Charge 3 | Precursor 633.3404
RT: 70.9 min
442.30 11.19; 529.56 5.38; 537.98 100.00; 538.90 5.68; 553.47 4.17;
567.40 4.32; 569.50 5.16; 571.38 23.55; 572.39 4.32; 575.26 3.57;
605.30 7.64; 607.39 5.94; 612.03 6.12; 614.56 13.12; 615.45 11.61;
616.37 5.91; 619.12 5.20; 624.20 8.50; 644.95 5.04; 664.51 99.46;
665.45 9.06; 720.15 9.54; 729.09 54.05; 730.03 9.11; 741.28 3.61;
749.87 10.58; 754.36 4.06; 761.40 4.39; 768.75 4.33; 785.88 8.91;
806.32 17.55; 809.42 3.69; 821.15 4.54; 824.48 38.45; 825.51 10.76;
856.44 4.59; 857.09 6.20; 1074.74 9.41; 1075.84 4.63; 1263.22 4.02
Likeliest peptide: GEAAIEPGVPESFNVLIR
Posterior probability: 99%
Modified residues: none; Chemical formula: C85H136N22O27; Mass error: +2.5 ppm; Share of listed intensity explained: 75%; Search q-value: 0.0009; Precursor neutral mass: 1896.999 Da
Fragment ions: 442.30 = b(5)+ | 537.98 = y(9)++ | 569.50 = b(12)++ | 571.38 = b(6)+ | 572.39 = b(6)+ 13C | 614.56 = y(5)+ | 664.51 = y(12)++ | 720.15 = y(13)-H2O++ | 729.09 = y(13)++ | 785.88 = y(14)++ | 806.32 = b(16)++ | 821.15 = y(15)++ | 824.48 = b(9)+ | 825.51 = b(9)+ 13C | 856.44 = y(16)++ | 1074.74 = y(9)+ | 1075.84 = y(9)+ 13C

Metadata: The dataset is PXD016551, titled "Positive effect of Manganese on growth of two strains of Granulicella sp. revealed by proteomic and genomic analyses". Organism of origin: Granulicella sp. The sample: strain: WH15; genome: CP042596; material: cells (cytosolic protein extract); time: day 4 of growth; medium: PSYL5 medium. Digest: trypsin. Recorded with CID fragmentation (instrument: LTQ Orbitrap Velos). The fragment scans are low resolution (about ±0.5 m/z).